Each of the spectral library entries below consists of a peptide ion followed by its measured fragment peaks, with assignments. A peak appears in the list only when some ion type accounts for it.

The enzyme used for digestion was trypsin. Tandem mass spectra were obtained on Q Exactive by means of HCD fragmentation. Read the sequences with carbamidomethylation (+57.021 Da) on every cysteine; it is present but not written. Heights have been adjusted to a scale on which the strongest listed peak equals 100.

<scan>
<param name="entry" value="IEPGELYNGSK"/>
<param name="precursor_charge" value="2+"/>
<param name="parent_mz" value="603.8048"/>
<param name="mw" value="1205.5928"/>
<peaks>
<ion peak_mz="127.0866" relInt="11" ann="int PG-CO"/>
<ion peak_mz="129.1020" relInt="15" ann="y1-H2O"/>
<ion peak_mz="130.0864" relInt="7" ann="y1-NH3"/>
<ion peak_mz="136.0754" relInt="17" ann="imm(Y)"/>
<ion peak_mz="147.1128" relInt="14" ann="y1"/>
<ion peak_mz="155.0813" relInt="33" ann="int PG"/>
<ion peak_mz="187.0712" relInt="11" ann="int GE"/>
<ion peak_mz="215.1386" relInt="85" ann="a2"/>
<ion peak_mz="243.1333" relInt="45" ann="b2"/>
<ion peak_mz="284.1232" relInt="39" ann="int EPG"/>
<ion peak_mz="291.1664" relInt="14" ann="y3"/>
<ion peak_mz="300.1547" relInt="7" ann="int GEL"/>
<ion peak_mz="369.2112" relInt="8" ann="a4"/>
<ion peak_mz="388.1823" relInt="7" ann="y4-NH3"/>
<ion peak_mz="397.2085" relInt="17" ann="b4"/>
<ion peak_mz="405.2085" relInt="26" ann="y4"/>
<ion peak_mz="473.7342" relInt="8" ann="y9-H2O++"/>
<ion peak_mz="482.7392" relInt="100" ann="y9++"/>
<ion peak_mz="551.2501" relInt="7" ann="y5-NH3"/>
<ion peak_mz="560.2674" relInt="6" ann="int PGELY"/>
<ion peak_mz="568.2720" relInt="43" ann="y5"/>
<ion peak_mz="681.3546" relInt="36" ann="y6"/>
<ion peak_mz="810.3959" relInt="25" ann="y7"/>
<ion peak_mz="849.4083" relInt="8" ann="y8-H2O"/>
<ion peak_mz="867.4197" relInt="84" ann="y8"/>
<ion peak_mz="947.4531" relInt="11" ann="y9-NH3"/>
<ion peak_mz="964.4719" relInt="79" ann="y9"/>
</peaks>
</scan>
P(correct): 0.99